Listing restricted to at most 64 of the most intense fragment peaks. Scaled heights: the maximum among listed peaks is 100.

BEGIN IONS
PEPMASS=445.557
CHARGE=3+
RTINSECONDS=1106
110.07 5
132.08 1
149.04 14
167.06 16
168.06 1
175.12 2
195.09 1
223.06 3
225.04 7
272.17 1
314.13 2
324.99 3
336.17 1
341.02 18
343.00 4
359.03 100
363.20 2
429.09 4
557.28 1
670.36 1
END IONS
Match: NQGDHLLH[+57.0215]STR, tentative
Labelled peaks:
* 110.07 = imm H
* 175.12 = y1
* 363.20 = y3
* 557.28 = y4
* 670.36 = y5

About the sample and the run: Protease used: trypsin. MS2 spectra: HCD, acquired on Q Exactive HF.